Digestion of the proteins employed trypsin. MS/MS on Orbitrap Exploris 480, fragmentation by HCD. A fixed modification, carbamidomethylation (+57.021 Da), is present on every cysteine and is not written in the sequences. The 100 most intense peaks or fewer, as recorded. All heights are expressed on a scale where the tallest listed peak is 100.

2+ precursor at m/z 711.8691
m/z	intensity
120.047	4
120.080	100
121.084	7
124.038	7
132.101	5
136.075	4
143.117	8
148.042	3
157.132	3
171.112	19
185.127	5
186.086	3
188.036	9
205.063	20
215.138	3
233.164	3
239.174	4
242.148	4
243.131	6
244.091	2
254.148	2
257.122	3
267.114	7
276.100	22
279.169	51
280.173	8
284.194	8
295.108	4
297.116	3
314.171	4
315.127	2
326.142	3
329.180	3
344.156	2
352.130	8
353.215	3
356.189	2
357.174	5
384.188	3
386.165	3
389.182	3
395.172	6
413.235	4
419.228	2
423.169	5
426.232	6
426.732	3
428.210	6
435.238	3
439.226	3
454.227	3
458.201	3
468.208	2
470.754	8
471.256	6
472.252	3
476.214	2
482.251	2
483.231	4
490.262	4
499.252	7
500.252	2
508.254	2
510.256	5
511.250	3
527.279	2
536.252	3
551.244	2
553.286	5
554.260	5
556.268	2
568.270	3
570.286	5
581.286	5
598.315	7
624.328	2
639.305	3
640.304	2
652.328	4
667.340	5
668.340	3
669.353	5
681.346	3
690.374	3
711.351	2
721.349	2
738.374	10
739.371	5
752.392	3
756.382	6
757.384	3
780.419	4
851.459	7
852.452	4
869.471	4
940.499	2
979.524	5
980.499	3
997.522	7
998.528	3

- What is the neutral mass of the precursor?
  1421.724 Da, obtained as 2 × (m/z − 1.00728).

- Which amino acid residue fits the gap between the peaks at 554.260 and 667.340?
  Peak-to-peak difference 113.080; matches leucine or isoleucine (L/I), residue mass 113.084.

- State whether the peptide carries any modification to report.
  The answer is yes: oxidation on M12.

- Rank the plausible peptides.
  VALENAASIAGM(ox)FL - near certain

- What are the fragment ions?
  120.080 immonium F, 121.084 immonium F isotope, 132.101 y1, 143.117 a2, 157.132 int AL-CO, 171.112 b2, 185.127 int AL, 186.086 int NA, 205.063 int GM(ox), 215.138 int LE-CO, 242.148 int IAG, 243.131 int LE, 244.091 int EN, 257.122 int NAA, 267.114 int M(ox)F-CO, 276.100 int AGM(ox), 279.169 y2, 280.173 y2 isotope, 284.194 b3, 295.108 int M(ox)F, 297.116 int ENA-H2O, 314.171 int ALE, 315.127 int ENA, 329.180 int SIAG, 344.156 int NAAS, 352.130 int GM(ox)F, 357.174 int LEN, 386.165 int ENAA, 389.182 int IAGM(ox), 413.235 b4, 419.228 y4-CH4SO, 423.169 int AGM(ox)F, 428.210 int ALEN, 490.262 y5-CH4SO, 510.256 b5-NH3, 527.279 b5, 554.260 y5, 581.286 b6-NH3, 598.315 b6, 652.328 b7-NH3, 667.340 y6, 668.340 y6 isotope, 669.353 b7, 690.374 y7-CH4SO, 738.374 b8-H2O, 739.371 b8-H2O isotope, 756.382 b8, 757.384 b8 isotope, 851.459 b9-H2O, 869.471 b9, 940.499 b10, 979.524 b11-H2O, 980.499 b11-NH3, 997.522 b11, 998.528 b11 isotope

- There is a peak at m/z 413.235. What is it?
  At m/z 413.235 the ion is b4, which denotes the first 4 residues (VALE), charge 1+.

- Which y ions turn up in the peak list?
  y1, y2, y5 and y6.

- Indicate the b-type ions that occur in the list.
  b2, b3, b4, b5, b6, b7, b8, b9, b10 and b11.

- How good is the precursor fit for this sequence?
  A theoretical m/z of 711.8685 puts the error at +0.8 ppm.